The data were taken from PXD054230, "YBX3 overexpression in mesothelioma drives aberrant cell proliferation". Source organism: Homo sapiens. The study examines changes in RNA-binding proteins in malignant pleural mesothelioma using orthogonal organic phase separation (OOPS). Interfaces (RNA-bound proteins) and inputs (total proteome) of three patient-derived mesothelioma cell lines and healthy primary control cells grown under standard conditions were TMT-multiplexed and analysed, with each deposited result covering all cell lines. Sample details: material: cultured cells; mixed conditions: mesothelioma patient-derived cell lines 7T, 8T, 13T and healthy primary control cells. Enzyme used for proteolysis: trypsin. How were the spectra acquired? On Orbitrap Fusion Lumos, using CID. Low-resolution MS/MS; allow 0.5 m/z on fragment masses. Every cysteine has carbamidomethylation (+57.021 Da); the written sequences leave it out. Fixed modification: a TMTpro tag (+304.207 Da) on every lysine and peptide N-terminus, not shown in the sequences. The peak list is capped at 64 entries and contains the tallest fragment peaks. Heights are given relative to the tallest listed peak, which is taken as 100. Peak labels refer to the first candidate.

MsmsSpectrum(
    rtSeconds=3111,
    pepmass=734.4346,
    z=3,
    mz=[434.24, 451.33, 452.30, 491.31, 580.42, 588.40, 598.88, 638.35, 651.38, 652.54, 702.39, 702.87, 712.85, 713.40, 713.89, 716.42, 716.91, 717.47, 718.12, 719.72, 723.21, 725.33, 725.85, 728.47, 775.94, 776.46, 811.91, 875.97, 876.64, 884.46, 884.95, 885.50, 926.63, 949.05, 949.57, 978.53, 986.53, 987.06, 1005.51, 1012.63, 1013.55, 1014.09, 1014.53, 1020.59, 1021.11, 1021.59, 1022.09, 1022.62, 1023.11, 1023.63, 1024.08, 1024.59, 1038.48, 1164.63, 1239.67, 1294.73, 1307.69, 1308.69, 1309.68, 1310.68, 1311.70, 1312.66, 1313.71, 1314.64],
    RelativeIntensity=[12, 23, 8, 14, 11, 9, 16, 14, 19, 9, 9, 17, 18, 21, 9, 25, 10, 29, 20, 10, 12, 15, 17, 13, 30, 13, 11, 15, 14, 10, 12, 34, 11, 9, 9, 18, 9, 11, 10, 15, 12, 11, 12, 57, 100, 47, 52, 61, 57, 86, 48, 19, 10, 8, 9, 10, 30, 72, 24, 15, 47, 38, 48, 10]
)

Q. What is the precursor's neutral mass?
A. 2200.282 Da, found by subtracting 1.00728 from the m/z and multiplying the difference by 3.

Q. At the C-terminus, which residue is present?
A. Lysine, written K.

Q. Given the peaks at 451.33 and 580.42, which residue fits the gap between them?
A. A gap of 129.09 fits glutamate (E), residue mass 129.04.

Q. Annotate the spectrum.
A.
451.33	y1 +K
580.42	y2 +E
651.38	y3 +A
598.88	y5^2 +LK
884.95	y10^2
434.24	b1 +E
1005.51	b6
775.94	b8^2 +LK
811.91	b9^2 +A
728.47	prec-H2O^3
452.30	y1 iso1
652.54	y3 iso1

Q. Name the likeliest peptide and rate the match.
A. EVQTNELKAEK
Confidence: 98%

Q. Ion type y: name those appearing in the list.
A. y1, y2, y3, y5 and y10.

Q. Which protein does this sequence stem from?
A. Band 4.1-like protein 2 (EPB41L2, O43491), residues 196 to 206.

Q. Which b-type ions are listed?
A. b1, b6, b8 and b9.